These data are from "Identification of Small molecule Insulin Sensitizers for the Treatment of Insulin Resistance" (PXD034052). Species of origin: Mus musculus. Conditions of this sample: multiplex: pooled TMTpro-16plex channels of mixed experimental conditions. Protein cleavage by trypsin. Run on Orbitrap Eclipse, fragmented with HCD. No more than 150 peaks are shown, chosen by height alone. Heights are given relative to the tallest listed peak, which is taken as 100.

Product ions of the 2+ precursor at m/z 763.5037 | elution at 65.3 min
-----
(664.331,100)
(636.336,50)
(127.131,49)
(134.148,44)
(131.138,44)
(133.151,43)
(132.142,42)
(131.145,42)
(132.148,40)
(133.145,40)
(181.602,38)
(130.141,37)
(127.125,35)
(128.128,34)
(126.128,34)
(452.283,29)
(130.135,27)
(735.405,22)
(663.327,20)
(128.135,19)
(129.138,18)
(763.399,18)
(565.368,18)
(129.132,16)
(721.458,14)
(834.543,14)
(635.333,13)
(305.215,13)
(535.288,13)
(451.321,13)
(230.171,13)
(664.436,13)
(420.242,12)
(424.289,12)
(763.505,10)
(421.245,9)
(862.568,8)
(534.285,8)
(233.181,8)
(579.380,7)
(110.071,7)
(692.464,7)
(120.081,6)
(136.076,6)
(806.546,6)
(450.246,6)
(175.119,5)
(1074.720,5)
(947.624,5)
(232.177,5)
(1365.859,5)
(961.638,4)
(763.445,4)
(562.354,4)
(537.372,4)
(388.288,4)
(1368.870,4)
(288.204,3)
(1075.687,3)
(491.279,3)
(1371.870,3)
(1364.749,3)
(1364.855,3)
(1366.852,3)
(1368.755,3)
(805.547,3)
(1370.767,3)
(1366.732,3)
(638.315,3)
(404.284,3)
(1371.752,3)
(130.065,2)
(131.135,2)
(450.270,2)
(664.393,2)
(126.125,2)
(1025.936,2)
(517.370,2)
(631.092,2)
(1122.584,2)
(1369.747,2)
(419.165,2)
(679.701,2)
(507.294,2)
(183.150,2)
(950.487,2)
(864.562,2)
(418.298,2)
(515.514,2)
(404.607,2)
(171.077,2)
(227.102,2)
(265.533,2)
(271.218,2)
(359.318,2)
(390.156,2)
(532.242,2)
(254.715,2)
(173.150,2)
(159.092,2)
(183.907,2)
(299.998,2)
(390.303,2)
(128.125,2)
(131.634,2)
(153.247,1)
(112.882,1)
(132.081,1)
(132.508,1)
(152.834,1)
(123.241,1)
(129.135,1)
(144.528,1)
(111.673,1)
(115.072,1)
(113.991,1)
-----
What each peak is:
- 451.321: y(1) +K[TMTpro]
- 579.380: y(2) +Q
- 692.464: y(3) +I
- 805.547: y(4) +L
- 862.568: y(5) +G
- 961.638: y(6) +V
- 1074.720: y(7) +L
- 452.283: b(1) +[TMTpro]-F
- 565.368: b(2) +L
- 664.436: b(3) +V
- 721.458: b(4) +G
- 834.543: b(5) +L
- 947.624: b(6) +I
- 1075.687: b(7) +Q
- 562.354: y(2)-NH3
- 424.289: a(1)
- 537.372: a(2)
- 806.546: a(5)
- 763.505: precursor^2
- 120.081: imm(F)
- 305.215: intact tag
- 126.125: reporter ion
- 126.128: reporter ion
- 127.125: reporter ion
- 127.131: reporter ion
- 128.125: reporter ion
- 128.128: reporter ion
- 128.135: reporter ion
- 129.132: reporter ion
- 129.135: reporter ion
- 129.138: reporter ion
- 130.135: reporter ion
- 130.141: reporter ion
- 131.135: reporter ion
- 131.138: reporter ion
- 131.145: reporter ion
- 132.142: reporter ion
- 132.148: reporter ion
- 133.145: reporter ion
- 133.151: reporter ion
- 134.148: reporter ion
Sequence: [TMTpro]-FLVGLIQK[TMTpro]
Probability correct: 99%
Modifications: a TMTpro tag on the N-terminus and a TMTpro tag on K8
Monoisotopic mass: 1524.9889 Da
Intensity explained: 62%
Peptide ends: one end was not made by the enzyme
Order not fixed by the main ion series: none